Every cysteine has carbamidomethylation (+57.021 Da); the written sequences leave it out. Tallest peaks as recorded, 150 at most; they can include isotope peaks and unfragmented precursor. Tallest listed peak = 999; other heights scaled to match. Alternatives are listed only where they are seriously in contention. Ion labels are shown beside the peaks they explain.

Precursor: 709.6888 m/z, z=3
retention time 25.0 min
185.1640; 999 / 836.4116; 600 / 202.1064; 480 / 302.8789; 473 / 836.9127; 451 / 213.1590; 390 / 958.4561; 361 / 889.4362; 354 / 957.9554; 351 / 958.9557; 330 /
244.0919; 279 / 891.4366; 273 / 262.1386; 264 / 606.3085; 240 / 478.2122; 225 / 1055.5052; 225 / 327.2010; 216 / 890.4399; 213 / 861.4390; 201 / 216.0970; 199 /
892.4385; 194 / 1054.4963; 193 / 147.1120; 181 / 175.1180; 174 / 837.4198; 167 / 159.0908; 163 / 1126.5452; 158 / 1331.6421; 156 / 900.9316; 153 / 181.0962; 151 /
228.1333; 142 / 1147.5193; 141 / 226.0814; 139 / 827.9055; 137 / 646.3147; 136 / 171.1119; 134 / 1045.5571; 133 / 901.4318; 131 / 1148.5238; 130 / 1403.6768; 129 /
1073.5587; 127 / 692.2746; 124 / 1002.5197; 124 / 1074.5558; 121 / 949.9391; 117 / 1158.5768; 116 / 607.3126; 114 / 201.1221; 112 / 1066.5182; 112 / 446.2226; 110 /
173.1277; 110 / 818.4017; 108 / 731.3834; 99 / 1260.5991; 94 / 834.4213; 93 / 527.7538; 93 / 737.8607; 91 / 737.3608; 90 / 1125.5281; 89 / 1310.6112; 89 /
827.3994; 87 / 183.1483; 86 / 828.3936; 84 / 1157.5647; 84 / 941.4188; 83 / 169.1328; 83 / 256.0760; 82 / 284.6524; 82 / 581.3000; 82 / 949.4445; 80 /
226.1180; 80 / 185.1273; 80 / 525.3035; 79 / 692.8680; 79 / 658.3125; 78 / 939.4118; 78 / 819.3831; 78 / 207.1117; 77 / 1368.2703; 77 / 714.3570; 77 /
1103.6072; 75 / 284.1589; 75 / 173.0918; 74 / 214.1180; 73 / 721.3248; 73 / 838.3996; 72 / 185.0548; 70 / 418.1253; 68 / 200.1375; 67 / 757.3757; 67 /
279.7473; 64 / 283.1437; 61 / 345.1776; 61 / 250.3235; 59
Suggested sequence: no peptide assigned
Precursor neutral mass: 2126.045 Da

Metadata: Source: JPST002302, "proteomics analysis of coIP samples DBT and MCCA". The sample material stems from Mus musculus. Digestion protease: trypsin. For these measurements the instrument was Q Exactive and fragmentation was done by HCD.